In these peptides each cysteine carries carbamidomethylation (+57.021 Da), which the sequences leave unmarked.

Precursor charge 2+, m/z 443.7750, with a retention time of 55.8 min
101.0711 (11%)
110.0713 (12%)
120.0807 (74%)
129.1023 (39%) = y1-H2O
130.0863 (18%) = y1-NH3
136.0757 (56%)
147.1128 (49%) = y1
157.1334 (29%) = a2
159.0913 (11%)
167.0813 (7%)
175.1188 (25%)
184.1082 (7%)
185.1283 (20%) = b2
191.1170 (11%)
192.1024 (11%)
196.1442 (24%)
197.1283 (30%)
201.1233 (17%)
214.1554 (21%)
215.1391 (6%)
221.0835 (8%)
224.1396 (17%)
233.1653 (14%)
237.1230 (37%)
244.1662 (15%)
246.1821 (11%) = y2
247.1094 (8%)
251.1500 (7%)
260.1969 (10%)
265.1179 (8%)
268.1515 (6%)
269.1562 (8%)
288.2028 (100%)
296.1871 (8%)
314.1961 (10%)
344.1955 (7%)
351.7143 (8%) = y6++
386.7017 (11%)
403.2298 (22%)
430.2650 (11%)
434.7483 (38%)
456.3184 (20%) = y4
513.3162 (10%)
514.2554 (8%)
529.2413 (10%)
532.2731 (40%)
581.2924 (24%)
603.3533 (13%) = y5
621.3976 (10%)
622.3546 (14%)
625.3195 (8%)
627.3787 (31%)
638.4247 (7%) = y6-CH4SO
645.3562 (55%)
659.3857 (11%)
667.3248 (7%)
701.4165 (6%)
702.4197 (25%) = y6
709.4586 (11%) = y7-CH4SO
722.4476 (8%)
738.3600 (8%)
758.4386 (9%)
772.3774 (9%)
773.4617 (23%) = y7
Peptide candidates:
1) LAVM[+15.9949]PLVK	firm
Modified residues: oxidation on M4
Precursor error: -0.4 ppm
Explained intensity: 23%
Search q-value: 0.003
Residues whose order the peaks leave open: P5-L6

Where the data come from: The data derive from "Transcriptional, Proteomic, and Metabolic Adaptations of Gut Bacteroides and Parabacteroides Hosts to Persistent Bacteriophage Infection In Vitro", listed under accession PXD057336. Cleaved with trypsin. Run on Orbitrap Exploris 480, fragmented with HCD.